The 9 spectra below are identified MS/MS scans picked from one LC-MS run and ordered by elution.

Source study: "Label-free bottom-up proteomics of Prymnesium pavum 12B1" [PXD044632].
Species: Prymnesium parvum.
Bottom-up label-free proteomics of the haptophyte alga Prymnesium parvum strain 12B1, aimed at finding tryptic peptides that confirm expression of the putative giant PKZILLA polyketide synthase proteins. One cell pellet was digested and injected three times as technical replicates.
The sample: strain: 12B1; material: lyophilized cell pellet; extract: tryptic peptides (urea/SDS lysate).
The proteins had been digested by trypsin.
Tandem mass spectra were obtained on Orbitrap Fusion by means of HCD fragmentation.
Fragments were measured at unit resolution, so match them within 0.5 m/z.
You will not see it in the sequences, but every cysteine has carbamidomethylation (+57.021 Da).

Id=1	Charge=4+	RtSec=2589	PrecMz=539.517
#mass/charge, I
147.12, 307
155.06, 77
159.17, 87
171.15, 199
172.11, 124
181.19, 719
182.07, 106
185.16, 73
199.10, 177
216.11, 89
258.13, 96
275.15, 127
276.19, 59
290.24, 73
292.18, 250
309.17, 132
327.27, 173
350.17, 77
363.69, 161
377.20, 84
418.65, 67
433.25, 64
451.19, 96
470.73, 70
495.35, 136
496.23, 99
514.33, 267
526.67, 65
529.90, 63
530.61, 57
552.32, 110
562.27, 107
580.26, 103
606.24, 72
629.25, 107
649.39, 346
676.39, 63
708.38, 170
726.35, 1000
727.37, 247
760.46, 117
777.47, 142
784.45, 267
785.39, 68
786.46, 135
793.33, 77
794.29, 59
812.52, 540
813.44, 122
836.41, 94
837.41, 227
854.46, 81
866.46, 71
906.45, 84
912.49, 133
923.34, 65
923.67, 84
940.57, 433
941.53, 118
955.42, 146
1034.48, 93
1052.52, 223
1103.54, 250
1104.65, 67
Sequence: YQGIRPAPGYPTQPDHTEK, high
Modifications: none
Molecular formula: C96H143N27O30
Matched intensity: 56%
Species: Prymnesium parvum
Neutral mass: 2154.039 Da
Residues the ladder does not order: Y1-Q2, G3-A7, P8-G9, T17-E18
Peak labels:
  147.12 y1
  258.13 y2-H2O or y4^2+
  275.15 b2-NH3
  292.18 b2
  363.69 y6^2+
  377.20 y3
  470.73 b9^2+
  514.33 y4
  526.67 y9^2+
  552.32 b10^2+
  629.25 y5
  676.39 y12-H2O^2+
  708.38 y6-H2O
  726.35 y6
  727.37 y6 M+1
  760.46 y14-H2O^2+
  786.46 b7
  812.52 b15-H2O^2+
  836.41 y7-H2O
  837.41 y7-NH3
  854.46 y7
  866.46 b8-NH3
  923.67 y17-H2O^2+
  940.57 b17^2+ or b9
  955.42 y8
  1034.48 y9-H2O
  1052.52 y9
  1103.54 b10
  1104.65 b10 M+1

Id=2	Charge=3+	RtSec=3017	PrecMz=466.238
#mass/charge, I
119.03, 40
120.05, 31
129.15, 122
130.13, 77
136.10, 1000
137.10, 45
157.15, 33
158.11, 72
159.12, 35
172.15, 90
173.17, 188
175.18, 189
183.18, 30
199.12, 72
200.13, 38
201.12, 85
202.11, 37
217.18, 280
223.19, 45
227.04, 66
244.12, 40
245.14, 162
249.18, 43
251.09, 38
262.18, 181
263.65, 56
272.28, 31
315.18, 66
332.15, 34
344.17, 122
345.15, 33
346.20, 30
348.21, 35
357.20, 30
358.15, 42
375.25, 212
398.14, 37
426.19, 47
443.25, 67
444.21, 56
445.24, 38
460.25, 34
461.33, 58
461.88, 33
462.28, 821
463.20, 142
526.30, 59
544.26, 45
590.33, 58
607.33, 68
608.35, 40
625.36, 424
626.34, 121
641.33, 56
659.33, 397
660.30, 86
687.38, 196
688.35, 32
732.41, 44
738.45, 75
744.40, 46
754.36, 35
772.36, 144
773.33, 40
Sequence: KADQTDLYSLSR, high
Modifications: none
Molecular formula: C59H97N17O22
Matched intensity: 66%
Species: Prymnesium parvum
Neutral mass: 1395.692 Da
Residues the ladder does not order: K1-D3
Peak labels:
  136.10 imm Y
  157.15 y1-H2O
  172.15 a2
  175.18 y1
  183.18 b2-NH3
  244.12 y2-H2O
  245.14 y2-NH3
  262.18 y2
  315.18 b3
  357.20 y3-H2O
  375.25 y3
  426.19 b4-NH3
  443.25 b4
  462.28 y4
  463.20 y4 M+1
  526.30 b5-H2O
  544.26 b5
  607.33 y5-H2O
  625.36 y5
  626.34 y5 M+1
  641.33 b6-H2O
  659.33 b6
  660.30 b6 M+1
  738.45 y6
  754.36 b7-H2O
  772.36 b7
  773.33 b7 M+1

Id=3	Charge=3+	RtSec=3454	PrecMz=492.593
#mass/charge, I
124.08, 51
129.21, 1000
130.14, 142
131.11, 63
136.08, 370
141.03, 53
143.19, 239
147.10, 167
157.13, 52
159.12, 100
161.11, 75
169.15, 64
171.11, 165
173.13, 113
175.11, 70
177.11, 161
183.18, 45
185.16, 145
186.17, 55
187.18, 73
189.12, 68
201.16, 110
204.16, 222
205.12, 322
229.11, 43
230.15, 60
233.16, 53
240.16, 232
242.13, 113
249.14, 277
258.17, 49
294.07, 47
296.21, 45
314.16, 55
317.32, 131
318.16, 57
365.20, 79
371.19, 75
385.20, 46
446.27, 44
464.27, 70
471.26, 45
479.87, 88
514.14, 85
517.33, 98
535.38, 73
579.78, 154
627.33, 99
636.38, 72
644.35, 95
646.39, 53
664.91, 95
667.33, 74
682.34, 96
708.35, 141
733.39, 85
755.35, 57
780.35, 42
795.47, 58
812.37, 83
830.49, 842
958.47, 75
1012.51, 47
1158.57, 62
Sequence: FGIAEKPSEAELGK, high
Modifications: none
Molecular formula: C66H106N16O22
Matched intensity: 51%
Species: Prymnesium parvum
Neutral mass: 1474.757 Da
Residues the ladder does not order: A4-E5, K6-P7, S8-E9
Peak labels:
  129.21 y1-H2O
  147.10 y1
  159.12 y3^2+
  177.11 a2
  204.16 y2
  205.12 b2
  317.32 y3
  371.19 b4-H2O
  446.27 y4
  479.87 y9^2+
  517.33 y5
  535.38 y10-H2O^2+
  579.78 y11^2+
  627.33 y12-H2O^2+
  636.38 y12^2+
  664.91 y13^2+
  733.39 y7
  812.37 b8-H2O or y8-H2O
  830.49 y8 or b8
  958.47 y9
  1012.51 b10-H2O
  1158.57 y11

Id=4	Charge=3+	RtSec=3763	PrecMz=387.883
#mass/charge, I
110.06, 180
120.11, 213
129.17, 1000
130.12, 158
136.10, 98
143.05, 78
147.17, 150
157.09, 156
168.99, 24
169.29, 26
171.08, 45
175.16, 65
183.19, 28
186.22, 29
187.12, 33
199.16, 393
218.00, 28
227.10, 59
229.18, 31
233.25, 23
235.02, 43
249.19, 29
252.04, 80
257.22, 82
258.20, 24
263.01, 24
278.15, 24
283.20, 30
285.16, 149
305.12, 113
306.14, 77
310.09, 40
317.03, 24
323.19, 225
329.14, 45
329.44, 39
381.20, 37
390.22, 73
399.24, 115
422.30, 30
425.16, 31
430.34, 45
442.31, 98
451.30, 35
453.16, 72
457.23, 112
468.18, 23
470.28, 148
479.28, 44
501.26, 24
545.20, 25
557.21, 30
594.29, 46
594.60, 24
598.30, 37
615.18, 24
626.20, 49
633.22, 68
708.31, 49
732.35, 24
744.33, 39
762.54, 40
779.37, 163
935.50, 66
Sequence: LLGVANHFYK, high
Modifications: none
Molecular formula: C56H84N14O13
Matched intensity: 51%
Species: Prymnesium parvum
Neutral mass: 1160.627 Da
Residues the ladder does not order: G3-V4
Peak labels:
  110.06 imm H
  120.11 imm F
  129.17 y1-H2O
  136.10 imm Y
  147.17 y1
  199.16 a2
  227.10 b2
  285.16 b6^2+
  310.09 y2
  390.22 y6^2+
  457.23 y3
  594.29 y4
  708.31 y5
  779.37 y6
  935.50 y8

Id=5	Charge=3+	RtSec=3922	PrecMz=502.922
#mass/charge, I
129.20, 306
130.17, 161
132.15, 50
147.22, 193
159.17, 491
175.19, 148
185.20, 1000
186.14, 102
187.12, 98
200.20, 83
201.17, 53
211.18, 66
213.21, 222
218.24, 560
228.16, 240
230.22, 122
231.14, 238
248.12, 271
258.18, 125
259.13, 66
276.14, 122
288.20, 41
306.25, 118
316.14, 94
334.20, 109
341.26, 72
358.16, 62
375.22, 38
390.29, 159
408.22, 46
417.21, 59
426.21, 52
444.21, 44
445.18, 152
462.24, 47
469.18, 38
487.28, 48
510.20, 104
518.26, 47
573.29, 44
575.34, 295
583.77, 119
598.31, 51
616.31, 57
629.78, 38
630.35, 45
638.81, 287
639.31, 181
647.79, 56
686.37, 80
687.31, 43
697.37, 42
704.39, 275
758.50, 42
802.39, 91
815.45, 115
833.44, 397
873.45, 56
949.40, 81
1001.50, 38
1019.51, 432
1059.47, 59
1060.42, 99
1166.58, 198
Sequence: IVQFWEEGKGDAK, high
Modifications: none
Molecular formula: C69H103N17O21
Matched intensity: 63%
Neutral mass: 1505.744 Da
Residues the ladder does not order: G10-D11
Peak labels:
  129.20 y1-H2O
  147.22 y1
  159.17 imm W
  185.20 a2
  200.20 y2-H2O
  213.21 b2
  218.24 y2
  288.20 y6^2+
  316.14 y3-NH3
  341.26 b3
  390.29 y4
  408.22 y8-H2O^2+
  417.21 y8^2+
  510.20 y9^2+
  518.26 y5
  575.34 y6
  583.77 y10^2+
  638.81 y11-H2O^2+
  647.79 y11^2+
  686.37 y7-H2O
  687.31 y7-H2O M+1
  697.37 y12^2+
  704.39 y7
  815.45 y8-H2O
  833.44 y8
  1001.50 y9-H2O
  1019.51 y9
  1166.58 y10

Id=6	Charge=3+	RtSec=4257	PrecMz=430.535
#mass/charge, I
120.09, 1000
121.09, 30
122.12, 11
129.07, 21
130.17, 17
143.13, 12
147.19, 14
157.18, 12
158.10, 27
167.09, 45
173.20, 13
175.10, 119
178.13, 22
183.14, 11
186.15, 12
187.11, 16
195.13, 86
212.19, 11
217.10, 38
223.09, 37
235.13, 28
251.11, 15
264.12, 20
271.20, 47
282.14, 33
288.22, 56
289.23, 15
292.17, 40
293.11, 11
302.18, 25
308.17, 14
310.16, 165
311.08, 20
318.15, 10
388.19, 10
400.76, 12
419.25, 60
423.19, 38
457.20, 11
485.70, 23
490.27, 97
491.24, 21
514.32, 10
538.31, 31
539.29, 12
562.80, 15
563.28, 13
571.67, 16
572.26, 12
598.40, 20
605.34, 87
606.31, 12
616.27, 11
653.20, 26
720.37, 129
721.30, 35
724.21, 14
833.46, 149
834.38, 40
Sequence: FDGHLDDAMLR, high
Modifications: none
Molecular formula: C55H84N16O18S
Matched intensity: 67%
Species: Prymnesium parvum
Neutral mass: 1288.583 Da
Residues the ladder does not order: F1-G3
Peak labels:
  120.09 imm F
  158.10 y1-NH3
  175.10 y1
  235.13 a2
  271.20 y2-NH3
  288.22 y2
  292.17 a3
  302.18 b3-H2O
  419.25 y3
  485.70 y8^2+
  490.27 y4
  491.24 y4 M+1
  605.34 y5
  606.31 y5 M+1
  720.37 y6
  721.30 y6 M+1
  833.46 y7
  834.38 y7 M+1

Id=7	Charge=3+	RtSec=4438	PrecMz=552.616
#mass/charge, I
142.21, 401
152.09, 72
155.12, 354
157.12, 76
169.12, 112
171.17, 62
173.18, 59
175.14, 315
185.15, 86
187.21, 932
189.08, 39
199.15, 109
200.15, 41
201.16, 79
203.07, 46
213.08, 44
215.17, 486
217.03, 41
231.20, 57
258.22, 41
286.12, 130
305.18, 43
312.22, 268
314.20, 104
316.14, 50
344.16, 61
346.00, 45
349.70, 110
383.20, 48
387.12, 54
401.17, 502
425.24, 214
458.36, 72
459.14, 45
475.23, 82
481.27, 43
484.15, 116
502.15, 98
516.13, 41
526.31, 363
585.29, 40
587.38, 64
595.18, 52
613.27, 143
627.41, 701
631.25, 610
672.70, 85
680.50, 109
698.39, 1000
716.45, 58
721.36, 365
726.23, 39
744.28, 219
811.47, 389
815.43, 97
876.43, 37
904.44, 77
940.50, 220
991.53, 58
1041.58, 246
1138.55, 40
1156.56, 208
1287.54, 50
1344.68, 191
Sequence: ITPGMDTEIATTLHR, high
Modifications: none
Molecular formula: C70H118N20O24S
Matched intensity: 60%
Species: Prymnesium parvum
Neutral mass: 1654.826 Da
Residues the ladder does not order: I1-T2, P3-G4, L13-H14
Peak labels:
  175.14 y1
  185.15 b4^2+
  187.21 a2
  213.08 y3^2+
  215.17 b2
  312.22 y2 or b3
  314.20 y5^2+ or y8^3+
  349.70 y6^2+ or b7-H2O^2+
  425.24 y3
  481.27 y13^3+
  526.31 y4
  587.38 a6
  627.41 y5
  672.70 y12^2+ or b13^2+
  698.39 y6
  716.45 b7
  721.36 y13^2+
  811.47 y7
  940.50 y8
  1041.58 y9
  1138.55 y10-H2O
  1156.56 y10
  1287.54 y11
  1344.68 y12 or b13

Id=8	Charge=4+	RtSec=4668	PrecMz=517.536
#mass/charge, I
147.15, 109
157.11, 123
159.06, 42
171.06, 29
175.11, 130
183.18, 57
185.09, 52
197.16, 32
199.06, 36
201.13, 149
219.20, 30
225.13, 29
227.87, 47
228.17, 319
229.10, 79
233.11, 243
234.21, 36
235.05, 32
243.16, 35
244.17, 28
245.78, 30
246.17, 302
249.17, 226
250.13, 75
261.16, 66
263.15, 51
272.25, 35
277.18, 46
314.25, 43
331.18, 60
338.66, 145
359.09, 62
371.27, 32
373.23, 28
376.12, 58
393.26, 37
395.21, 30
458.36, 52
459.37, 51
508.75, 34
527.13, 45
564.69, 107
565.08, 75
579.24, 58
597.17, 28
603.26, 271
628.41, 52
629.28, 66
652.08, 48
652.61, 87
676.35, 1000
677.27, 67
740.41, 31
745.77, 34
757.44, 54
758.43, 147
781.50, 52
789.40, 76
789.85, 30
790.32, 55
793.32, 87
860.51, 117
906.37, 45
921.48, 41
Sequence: LFDLAEGERPTPLVTRPR, high
Modifications: none
Molecular formula: C92H151N27O27
Matched intensity: 19%
Species: Prymnesium parvum
Neutral mass: 2066.115 Da
Residues the ladder does not order: L1-F2, L4-L13, V14-R16
Peak labels:
  157.11 y1-H2O
  175.11 y1
  233.11 a2
  243.16 b2-H2O
  261.16 b2
  272.25 y2
  376.12 b3
  564.69 b10^2+ or y15^3+
  603.26 y16^3+
  628.41 y5

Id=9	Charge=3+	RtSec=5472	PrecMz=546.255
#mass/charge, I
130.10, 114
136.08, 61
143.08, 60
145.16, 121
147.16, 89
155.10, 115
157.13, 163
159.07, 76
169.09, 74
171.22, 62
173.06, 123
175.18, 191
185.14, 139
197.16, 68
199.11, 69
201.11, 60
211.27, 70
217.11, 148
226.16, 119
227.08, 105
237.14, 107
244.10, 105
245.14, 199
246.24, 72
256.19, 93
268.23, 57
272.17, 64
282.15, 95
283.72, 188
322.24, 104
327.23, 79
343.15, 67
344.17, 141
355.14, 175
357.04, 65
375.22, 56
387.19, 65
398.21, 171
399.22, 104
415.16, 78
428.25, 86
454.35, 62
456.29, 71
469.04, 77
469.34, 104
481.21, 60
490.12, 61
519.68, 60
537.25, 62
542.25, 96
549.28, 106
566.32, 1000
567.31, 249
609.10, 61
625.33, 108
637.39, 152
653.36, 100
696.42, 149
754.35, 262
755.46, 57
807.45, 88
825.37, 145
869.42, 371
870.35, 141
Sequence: FLHGSPDDMAPFFR, high
Modifications: none
Molecular formula: C76H105N19O20S
Matched intensity: 43%
Species: Prymnesium parvum
Neutral mass: 1635.743 Da
Residues the ladder does not order: F1-H3, G4-S5, P6-D7
Peak labels:
  157.13 y1-H2O
  175.18 y1
  283.72 y4^2+
  322.24 y2
  398.21 b3
  469.34 y3
  542.25 b5
  549.28 y4-NH3
  566.32 y4
  567.31 y4 M+1
  637.39 y5
  754.35 b7
  755.46 b7 M+1
  869.42 b8
  870.35 b8 M+1